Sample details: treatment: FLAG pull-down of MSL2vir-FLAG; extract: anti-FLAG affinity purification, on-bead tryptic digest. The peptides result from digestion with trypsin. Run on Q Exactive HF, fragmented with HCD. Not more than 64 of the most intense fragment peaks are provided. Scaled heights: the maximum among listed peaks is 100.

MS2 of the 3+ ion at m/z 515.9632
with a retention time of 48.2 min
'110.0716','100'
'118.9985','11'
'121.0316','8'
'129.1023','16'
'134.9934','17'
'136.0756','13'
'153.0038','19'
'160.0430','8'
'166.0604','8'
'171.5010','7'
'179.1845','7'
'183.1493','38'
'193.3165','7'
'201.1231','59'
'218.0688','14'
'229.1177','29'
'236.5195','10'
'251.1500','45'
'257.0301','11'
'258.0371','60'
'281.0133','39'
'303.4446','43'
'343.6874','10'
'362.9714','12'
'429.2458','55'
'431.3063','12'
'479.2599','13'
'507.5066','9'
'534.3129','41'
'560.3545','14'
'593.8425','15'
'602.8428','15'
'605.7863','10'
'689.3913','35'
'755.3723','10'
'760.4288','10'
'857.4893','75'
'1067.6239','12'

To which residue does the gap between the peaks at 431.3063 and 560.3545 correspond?
The gap amounts to 129.0482; the matching residue is glutamate (E) at residue mass 129.0426.

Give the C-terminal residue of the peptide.
Lysine, i.e. K.

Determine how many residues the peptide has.
13 residues long.

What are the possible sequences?
1. DLLHPLPAEEKRK	99%

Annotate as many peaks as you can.
110.0716: imm(H)
129.1023: y1-H2O
201.1231: a2
229.1177: b2
251.1500: internal LH
429.2458: b8++
431.3063: y3
479.2599: b4
534.3129: y9++
560.3545: y4
593.8425: y10-H2O++
602.8428: y10++
689.3913: b6
760.4288: y6
857.4893: b8
1067.6239: y9